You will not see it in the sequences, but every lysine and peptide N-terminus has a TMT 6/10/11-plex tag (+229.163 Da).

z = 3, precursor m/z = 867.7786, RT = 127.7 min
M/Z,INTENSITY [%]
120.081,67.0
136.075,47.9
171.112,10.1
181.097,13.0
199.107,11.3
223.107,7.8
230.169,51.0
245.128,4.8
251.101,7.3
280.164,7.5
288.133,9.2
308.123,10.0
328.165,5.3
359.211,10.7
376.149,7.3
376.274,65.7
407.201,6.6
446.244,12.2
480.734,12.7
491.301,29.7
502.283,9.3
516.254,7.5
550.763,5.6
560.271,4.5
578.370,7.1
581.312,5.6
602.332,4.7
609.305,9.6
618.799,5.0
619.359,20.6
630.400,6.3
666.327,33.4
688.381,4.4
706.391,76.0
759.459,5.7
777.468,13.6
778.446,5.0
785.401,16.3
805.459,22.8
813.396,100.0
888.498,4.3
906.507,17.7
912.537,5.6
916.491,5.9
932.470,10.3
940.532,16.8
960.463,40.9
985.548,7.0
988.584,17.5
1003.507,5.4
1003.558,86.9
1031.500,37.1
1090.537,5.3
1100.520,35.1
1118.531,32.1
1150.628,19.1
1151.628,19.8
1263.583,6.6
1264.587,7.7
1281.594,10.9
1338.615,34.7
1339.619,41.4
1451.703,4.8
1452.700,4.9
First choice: ESYGFFASYGIFPTVSQDK
Reliability: very high
PTMs: only the fixed ones | Elemental formula: C117[13C]8H179N23[15N]2O35 | Theoretical neutral mass: 2600.3205 Da | Precursor mass error: -2.5 ppm | Explained intensity: 87% | Bond coverage: 18 of 18 | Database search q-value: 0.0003 | Residues the ladder does not order: none
Ions assigned: 813.40 b5; 1003.56 y7; 706.39 y4; 120.08 immonium F; 376.27 y1; 230.17 tag ion; 136.08 immonium Y; 1339.62 b10 13C; 960.46 b6; 1031.50 b7; 1100.52 b8-H2O; 1338.62 b10; 666.33 b4; 1118.53 b8; 491.30 y2; 805.46 y5; 619.36 y3; 1151.63 y8 13C; 1150.63 y8; 906.51 y6; 785.40 a5; 181.10 int(PT-H2O); 446.24 b2; 199.11 int(PT); 1281.59 b9; 359.21 b1; 932.47 a6; 171.11 int(GI); 308.12 int(SYG); 609.31 b3; 502.28 y7²⁺; 223.11 int(SY-CO); 1264.59 b9-H2O 13C; 251.10 int(SY); 985.55 y7-H2O; 1263.58 b9-H2O; 581.31 a3; 1003.51 a7; 1090.54 a8; 1452.70 b11 13C; 1451.70 b11; 245.13 int(FP); 602.33 y3-NH3; 688.38 y4-H2O; 888.50 y6-H2O

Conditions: Taxon: Drosophila melanogaster. Conditions of this sample: run type: fraction series; strain: w1118; material: thorax (skeletal muscle), male; mixed conditions: age 1 week and 8 weeks; fraction: 4. The digestion used trypsin. The spectra come from Orbitrap Fusion, and fragmentation was by HCD.